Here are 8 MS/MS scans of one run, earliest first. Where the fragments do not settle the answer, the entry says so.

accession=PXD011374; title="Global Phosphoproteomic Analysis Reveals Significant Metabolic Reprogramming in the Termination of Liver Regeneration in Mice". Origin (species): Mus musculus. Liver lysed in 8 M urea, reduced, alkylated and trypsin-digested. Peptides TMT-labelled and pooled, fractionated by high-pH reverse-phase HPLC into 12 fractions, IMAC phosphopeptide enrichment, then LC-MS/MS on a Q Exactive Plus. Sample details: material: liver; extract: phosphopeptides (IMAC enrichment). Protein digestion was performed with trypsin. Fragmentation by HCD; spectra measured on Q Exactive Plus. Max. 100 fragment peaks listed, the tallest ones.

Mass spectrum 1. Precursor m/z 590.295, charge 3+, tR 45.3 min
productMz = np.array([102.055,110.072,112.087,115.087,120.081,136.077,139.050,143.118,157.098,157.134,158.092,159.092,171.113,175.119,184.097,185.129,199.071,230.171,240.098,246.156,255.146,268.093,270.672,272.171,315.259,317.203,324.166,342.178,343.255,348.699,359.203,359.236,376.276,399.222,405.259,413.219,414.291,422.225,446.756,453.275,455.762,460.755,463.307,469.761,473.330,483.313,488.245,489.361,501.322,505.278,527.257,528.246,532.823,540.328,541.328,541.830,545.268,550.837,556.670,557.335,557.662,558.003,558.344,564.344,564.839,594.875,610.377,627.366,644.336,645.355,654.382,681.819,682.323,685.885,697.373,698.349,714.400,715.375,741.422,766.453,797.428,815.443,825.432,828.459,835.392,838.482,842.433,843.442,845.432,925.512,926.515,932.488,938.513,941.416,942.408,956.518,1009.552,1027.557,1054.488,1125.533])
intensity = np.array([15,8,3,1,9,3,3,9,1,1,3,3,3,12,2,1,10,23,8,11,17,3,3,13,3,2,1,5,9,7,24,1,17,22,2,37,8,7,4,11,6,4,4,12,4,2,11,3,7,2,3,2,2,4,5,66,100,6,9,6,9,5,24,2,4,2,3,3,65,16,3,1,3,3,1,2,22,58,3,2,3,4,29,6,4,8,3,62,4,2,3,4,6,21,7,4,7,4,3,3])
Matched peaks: {"y1": 175.12, "y2": 272.17, "y3": 359.20, "y4": 488.25, "y5": 545.27, "y6": 644.34, "y7": 715.38, "y8": 828.46, "b1": 343.26, "b2": 414.29, "b3": 501.32, "b4": 558.34, "b7": 941.42, "b9": 1125.53, "y1-NH3": 158.09, "y2-NH3": 255.15, "y3-NH3": 342.18, "y5-H2O": 527.26, "y5-NH3": 528.25, "y7-NH3": 698.35, "b3-H2O": 483.31, "b4-H2O": 540.33, "b5-H2O": 627.37, "b6-H3PO4": 714.40, "b7-H3PO4": 843.44, "b8-H3PO4": 956.52, "b9-H3PO4": 1027.56, "a1": 315.26, "a3": 473.33, "internal-AV-CO": 143.12, "internal-VG": 157.10, "internal-LA-CO": 157.13, "internal-AV": 171.11, "internal-LA": 185.13, "Imm-E": 102.06, "Imm-R-NH3": 112.09, "tag ion": 230.17}
Sequence: (tmt)-LASGSS(ph)ELAVGESPR
Posterior probability: 0.55
Next best: (tmt)-LASGS(ph)SELAVGESPR, 0.40
Organism: Mus musculus

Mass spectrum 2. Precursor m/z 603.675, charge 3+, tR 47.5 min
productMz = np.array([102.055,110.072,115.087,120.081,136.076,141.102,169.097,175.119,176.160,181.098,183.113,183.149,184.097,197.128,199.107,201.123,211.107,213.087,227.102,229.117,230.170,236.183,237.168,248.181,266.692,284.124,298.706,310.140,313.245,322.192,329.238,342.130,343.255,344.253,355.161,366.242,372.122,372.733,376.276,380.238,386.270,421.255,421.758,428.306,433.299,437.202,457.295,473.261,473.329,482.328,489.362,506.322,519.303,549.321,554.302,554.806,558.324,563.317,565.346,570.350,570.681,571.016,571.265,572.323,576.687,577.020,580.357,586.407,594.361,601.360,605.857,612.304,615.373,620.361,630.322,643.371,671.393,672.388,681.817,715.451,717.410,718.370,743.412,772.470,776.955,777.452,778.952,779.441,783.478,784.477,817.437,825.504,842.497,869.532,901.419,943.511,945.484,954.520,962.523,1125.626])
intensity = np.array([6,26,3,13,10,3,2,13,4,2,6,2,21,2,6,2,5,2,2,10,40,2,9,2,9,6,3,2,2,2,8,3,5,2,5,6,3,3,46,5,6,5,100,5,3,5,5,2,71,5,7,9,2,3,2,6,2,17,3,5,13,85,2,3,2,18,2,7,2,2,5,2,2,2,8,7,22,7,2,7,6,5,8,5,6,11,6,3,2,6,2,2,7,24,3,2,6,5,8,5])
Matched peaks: {"y1": 376.28, "y2": 473.33, "y2++": 237.17, "y3": 586.41, "y4": 715.45, "y5": 772.47, "y6": 869.53, "b1": 386.27, "b3++": 298.71, "b4++": 380.24, "b8++": 612.30, "y8-H3PO4++": 558.32, "b2-NH3": 482.33, "b5-H3PO4": 842.50, "b5-H3PO4++": 421.76, "b8-H3PO4": 1125.63, "b8-H3PO4++": 563.32, "prec-H3PO4+++": 571.02, "internal-PGE": 284.12, "Imm-E": 102.06, "Imm-Y": 136.08, "tag ion": 230.17}
Sequence: (tmt)-RIPYT(ph)PGEIPK(tmt)
Posterior probability: 0.99
Next best: n/a
Bonds covered: 9 of 10
Organism: Mus musculus
Order not shown by the fragments: I2-P3

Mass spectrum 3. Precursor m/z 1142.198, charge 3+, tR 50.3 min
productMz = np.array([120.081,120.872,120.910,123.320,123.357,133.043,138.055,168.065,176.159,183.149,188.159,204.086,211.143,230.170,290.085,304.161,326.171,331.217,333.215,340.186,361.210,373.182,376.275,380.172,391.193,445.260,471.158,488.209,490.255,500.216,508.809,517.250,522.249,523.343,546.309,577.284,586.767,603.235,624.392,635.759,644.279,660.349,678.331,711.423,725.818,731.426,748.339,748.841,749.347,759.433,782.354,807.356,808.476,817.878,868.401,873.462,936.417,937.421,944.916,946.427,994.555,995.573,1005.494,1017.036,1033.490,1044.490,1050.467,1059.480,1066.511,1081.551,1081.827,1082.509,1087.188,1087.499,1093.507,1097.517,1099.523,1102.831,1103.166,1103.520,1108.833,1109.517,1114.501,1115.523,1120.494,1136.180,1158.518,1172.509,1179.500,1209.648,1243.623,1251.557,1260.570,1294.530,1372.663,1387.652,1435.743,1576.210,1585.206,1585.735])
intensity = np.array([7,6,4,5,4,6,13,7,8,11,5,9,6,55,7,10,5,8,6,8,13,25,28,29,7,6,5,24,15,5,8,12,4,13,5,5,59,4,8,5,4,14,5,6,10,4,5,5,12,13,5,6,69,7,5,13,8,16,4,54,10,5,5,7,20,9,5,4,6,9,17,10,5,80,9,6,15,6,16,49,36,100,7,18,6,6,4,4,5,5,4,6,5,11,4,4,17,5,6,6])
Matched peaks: {"y1": 376.28, "y2": 523.34, "y3": 624.39, "y4": 711.42, "y5": 808.48, "y6": 994.56, "y8": 1209.65, "y10": 1435.74, "b1": 361.21, "b2": 490.26, "b3": 577.28, "b4": 678.33, "b6": 936.42, "b7": 1050.47, "b8": 1179.50, "b9": 1294.53, "b10++": 725.82, "b11++": 782.35, "b12++": 817.88, "b13++": 868.40, "y16-H3PO4++": 1017.04, "b15-H3PO4++": 946.43, "b17-H3PO4++": 1059.48, "a1": 333.22, "prec-H2O+++": 1136.18, "Imm-F": 120.08, "tag ion": 230.17}
Sequence: (tmt)-MESTEENEDRLATSS(ph)PEQSWPSTFK(tmt)
Posterior probability: 0.90
Next best: (tmt)-MESTEENEDRLATS(ph)SPEQSWPSTFK(tmt), 0.10
Bonds covered: 20 of 24
Organism: Mus musculus
Order not shown by the fragments: S14-S15, P16-E17, Q18-S19

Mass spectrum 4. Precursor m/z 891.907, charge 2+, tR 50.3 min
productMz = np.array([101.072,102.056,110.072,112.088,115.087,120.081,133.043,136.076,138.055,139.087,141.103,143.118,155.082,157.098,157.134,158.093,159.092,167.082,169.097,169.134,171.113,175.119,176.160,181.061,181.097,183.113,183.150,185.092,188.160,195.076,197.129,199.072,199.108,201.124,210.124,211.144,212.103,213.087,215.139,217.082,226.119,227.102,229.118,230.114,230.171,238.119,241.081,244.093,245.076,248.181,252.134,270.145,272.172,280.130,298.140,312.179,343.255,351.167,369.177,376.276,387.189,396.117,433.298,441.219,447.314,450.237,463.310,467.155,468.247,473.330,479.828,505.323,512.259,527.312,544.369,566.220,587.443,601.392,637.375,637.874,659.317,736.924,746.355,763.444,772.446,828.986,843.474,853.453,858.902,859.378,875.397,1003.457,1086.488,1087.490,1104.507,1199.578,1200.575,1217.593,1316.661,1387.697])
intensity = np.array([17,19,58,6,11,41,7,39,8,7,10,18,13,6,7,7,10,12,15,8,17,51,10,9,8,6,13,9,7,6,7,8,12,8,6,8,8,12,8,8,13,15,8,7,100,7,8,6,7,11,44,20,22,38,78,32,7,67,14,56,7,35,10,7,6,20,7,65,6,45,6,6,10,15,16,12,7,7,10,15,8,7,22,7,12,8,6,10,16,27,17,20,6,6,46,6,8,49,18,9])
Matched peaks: {"y1": 175.12, "y2": 312.18, "y3": 441.22, "y4": 512.26, "y5": 659.32, "y6": 746.36, "y7": 875.40, "y8": 1003.46, "y9": 1104.51, "y10": 1217.59, "y11": 1316.66, "y12": 1387.70, "b3": 396.12, "b4": 467.16, "b5": 566.22, "y1-NH3": 158.09, "y9-H2O": 1086.49, "y9-NH3": 1087.49, "y10-H2O": 1199.58, "y10-NH3": 1200.58, "b2-H3PO4": 199.07, "b3-H3PO4": 298.14, "b4-H3PO4": 369.18, "b5-H3PO4": 468.25, "a1": 102.06, "Imm-Q": 101.07, "Imm-H": 110.07, "Imm-R-NH3": 112.09, "Imm-F": 120.08}
Sequence: (ac)-SS(ph)VAVLTQESFAEHR
Posterior probability: 0.70
Next best: (ac)-S(ph)SVAVLTQESFAEHR, 0.30
Organism: Mus musculus

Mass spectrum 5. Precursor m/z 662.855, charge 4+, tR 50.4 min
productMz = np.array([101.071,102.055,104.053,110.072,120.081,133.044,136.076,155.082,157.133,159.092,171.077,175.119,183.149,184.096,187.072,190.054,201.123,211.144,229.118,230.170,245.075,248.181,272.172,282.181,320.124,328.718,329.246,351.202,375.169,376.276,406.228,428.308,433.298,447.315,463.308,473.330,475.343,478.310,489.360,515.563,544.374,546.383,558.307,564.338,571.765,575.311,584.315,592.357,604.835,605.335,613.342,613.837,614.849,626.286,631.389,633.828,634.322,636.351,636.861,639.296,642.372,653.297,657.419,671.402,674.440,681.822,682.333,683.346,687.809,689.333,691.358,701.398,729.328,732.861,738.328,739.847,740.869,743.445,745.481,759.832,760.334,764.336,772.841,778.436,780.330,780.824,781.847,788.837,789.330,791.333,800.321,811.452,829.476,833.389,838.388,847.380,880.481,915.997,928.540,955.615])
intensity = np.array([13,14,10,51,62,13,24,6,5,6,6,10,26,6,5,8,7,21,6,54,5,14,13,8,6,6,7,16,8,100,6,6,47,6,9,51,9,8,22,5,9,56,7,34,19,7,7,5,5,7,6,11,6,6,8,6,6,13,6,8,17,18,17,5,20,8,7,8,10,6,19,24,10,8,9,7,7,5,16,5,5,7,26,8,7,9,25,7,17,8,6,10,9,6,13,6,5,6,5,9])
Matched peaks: {"y1": 376.28, "y2": 489.36, "y3": 546.38, "y4": 674.44, "y5": 745.48, "y7": 955.62, "y7++": 478.31, "b7++": 571.77, "b8++": 653.30, "y4-NH3": 657.42, "b9-H2O++": 687.81, "b10-H2O++": 738.33, "b11-H2O++": 781.85, "b12-H2O++": 838.39, "internal-PLA": 282.18, "Imm-Q": 101.07, "Imm-C(cam)": 133.04, "Imm-Y": 136.08, "tag ion": 230.17}
Sequence: (tmt)-RSTC(cam)T(ph)INYSTSLPLAQGIK(tmt)
Posterior probability: 0.40
Next best: (tmt)-RSTC(cam)TINY(ph)STSLPLAQGIK(tmt), 0.20; (tmt)-RS(ph)TC(cam)TINYSTSLPLAQGIK(tmt), 0.10; (tmt)-RST(ph)C(cam)TINYSTSLPLAQGIK(tmt), 0.10; none of these, 0.20
Organism: Mus musculus

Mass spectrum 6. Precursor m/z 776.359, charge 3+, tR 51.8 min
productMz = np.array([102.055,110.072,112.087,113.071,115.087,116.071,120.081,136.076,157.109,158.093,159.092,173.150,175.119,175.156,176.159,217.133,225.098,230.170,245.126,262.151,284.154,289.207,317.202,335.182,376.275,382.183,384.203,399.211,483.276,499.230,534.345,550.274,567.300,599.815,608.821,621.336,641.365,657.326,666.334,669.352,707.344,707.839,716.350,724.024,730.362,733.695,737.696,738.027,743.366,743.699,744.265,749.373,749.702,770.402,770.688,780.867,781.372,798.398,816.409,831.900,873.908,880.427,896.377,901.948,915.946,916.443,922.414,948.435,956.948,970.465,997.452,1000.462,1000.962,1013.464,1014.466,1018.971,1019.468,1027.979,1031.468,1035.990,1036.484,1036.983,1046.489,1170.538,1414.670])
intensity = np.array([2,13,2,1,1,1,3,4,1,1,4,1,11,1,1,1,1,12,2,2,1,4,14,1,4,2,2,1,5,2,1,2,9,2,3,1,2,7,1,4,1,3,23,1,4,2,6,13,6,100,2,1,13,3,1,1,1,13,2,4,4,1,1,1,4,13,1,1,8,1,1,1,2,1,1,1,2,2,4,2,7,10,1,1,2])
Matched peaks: {"y1": 175.12, "y2": 262.15, "y3": 399.21, "y5": 567.30, "y5++": 284.15, "y6": 730.36, "y7": 916.44, "y8": 1031.47, "y11++": 716.35, "y12++": 780.87, "y13++": 873.91, "b1": 317.20, "b5": 896.38, "y1-H2O": 157.11, "y1-NH3": 158.09, "y2-NH3": 245.13, "y3-NH3": 382.18, "y5-NH3": 550.27, "y8-H2O": 1013.46, "y9-NH3": 1170.54, "y11-NH3": 1414.67, "y11-H2O++": 707.34, "y11-NH3++": 707.84, "y15-H3PO4++": 956.95, "b3-H3PO4": 483.28, "b4-H3PO4": 669.35, "b5-H3PO4": 798.40, "b8-H3PO4++": 599.82, "b9-H3PO4++": 657.33, "b11-H3PO4++": 831.90, "b12-H3PO4++": 880.43, "b13-H3PO4++": 915.95, "a1": 289.21, "prec-H3PO4+++": 743.70, "prec-NH3+++": 770.69, "internal-HS": 225.10, "Imm-E": 102.06, "Imm-H": 110.07, "Imm-R-NH3": 112.09, "Imm-F": 120.08, "Imm-Y": 136.08, "Imm-W": 159.09, "tag ion": 230.17, "y12++ isotope": 781.37, "y8-H2O isotope": 1014.47}
Sequence: (tmt)-SPS(ph)WEPFRDWYPAHSR
Posterior probability: 0.98
Next best: n/a
Bonds covered: 11 of 15
Organism: Mus musculus
Order not shown by the fragments: P2-S3, P6-R8, P12-A13

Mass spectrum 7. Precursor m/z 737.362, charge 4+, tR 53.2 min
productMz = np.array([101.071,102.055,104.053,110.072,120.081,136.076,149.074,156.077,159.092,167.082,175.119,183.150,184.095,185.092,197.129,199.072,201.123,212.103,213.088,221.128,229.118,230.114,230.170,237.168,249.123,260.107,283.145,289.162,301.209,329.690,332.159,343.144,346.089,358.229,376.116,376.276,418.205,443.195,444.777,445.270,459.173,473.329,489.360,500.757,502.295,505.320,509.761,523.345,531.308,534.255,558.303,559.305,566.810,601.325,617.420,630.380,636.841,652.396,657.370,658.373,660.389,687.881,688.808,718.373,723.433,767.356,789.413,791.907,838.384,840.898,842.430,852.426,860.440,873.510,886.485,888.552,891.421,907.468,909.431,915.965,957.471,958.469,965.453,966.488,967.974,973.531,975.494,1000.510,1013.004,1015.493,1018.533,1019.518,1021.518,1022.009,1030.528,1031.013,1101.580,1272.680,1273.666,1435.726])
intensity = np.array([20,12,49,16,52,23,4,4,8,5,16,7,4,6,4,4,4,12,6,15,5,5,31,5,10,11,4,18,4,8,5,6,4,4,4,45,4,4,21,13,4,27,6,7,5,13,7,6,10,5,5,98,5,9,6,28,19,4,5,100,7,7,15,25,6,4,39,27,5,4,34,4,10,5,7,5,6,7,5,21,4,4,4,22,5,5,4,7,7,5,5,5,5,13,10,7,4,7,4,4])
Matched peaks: {"y1": 175.12, "y2": 289.16, "y3": 418.21, "y5": 888.55, "y5++": 444.78, "y6++": 502.30, "y7++": 566.81, "y10++": 767.36, "y11++": 840.90, "y12++": 891.42, "b1": 301.21, "b2": 358.23, "b4": 559.31, "b5": 658.37, "b6": 789.41, "y7-NH3++": 558.30, "y8-H3PO4++": 601.33, "y9-H3PO4": 1272.68, "y9-H3PO4++": 636.84, "y10-H3PO4++": 718.37, "y11-H3PO4++": 791.91, "y12-H3PO4++": 842.43, "y13-H3PO4++": 915.97, "y14-H3PO4++": 966.49, "y15-H3PO4++": 1030.53, "b8-H2O": 1000.51, "a4": 531.31, "a5": 630.38, "internal-QT-H2O": 212.10, "internal-TF-CO": 221.13, "internal-QT": 230.11, "internal-TF": 249.12, "internal-MQ": 260.11, "Imm-Q": 101.07, "Imm-E": 102.06, "Imm-M": 104.05, "Imm-F": 120.08, "Imm-Y": 136.08, "tag ion": 230.17}
Sequence: (tmt)-AGSNVMQTFTFYAS(ph)EDK(tmt)LENR
Posterior probability: 0.99
Next best: n/a
Bonds covered: 14 of 20
Order not shown by the fragments: S3-N4, Q7-F9, Y12-S14, K17-L18

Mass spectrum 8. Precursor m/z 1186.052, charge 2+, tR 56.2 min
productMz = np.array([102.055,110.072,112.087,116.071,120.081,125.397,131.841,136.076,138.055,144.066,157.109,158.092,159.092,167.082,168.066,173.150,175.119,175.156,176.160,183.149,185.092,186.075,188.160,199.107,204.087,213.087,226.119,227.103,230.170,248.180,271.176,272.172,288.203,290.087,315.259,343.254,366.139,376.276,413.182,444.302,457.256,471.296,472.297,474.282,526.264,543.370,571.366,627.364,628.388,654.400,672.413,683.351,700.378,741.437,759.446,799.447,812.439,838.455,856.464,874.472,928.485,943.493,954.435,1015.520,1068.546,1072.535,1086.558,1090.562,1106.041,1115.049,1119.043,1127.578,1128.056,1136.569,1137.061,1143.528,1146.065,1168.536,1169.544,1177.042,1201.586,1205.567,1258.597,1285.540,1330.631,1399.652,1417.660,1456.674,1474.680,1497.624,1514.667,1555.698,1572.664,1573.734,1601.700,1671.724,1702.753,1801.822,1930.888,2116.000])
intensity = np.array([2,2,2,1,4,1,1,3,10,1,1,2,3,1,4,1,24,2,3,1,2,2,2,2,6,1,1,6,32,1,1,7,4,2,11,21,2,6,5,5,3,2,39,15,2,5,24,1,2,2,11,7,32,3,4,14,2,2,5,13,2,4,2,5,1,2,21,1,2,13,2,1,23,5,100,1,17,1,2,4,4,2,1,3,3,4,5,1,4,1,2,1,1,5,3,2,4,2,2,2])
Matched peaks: {"y1": 175.12, "y2": 288.20, "y3": 474.28, "y5": 700.38, "y6": 799.45, "y7": 928.49, "y8": 1015.52, "y9": 1086.56, "y10": 1201.59, "y11": 1330.63, "y12": 1497.62, "b1": 343.25, "b2": 472.30, "b3": 571.37, "b4": 672.41, "b5": 759.45, "b6": 874.47, "b9": 1285.54, "b12": 1572.66, "b13": 1671.72, "y1-H2O": 157.11, "y1-NH3": 158.09, "y2-NH3": 271.18, "y3-NH3": 457.26, "y5-NH3": 683.35, "y9-H2O": 1068.55, "y12-H3PO4": 1399.65, "y13-H3PO4": 1514.67, "y14-H3PO4": 1601.70, "y15-H3PO4": 1702.75, "y16-H3PO4": 1801.82, "b4-H2O": 654.40, "b5-H2O": 741.44, "b6-H2O": 856.46, "b7-H3PO4": 943.49, "b8-H3PO4": 1072.54, "b10-H3PO4": 1258.60, "b12-H3PO4": 1474.68, "b13-H3PO4": 1573.73, "a1": 315.26, "a2": 444.30, "a3": 543.37, "prec-H3PO4++": 1137.06, "prec-H2O++": 1177.04, "internal-PE-CO": 199.11, "internal-PE": 227.10, "internal-PEW": 413.18, "internal-PEWL": 526.26, "Imm-E": 102.06, "Imm-R-NH3": 112.09, "Imm-W": 159.09, "tag ion": 230.17}
Sequence: (tmt)-LEVTSDS(ph)EDASEVPEWLR
Posterior probability: 0.98
Next best: n/a
Bonds covered: 16 of 17
Organism: Mus musculus
Order not shown by the fragments: P14-E15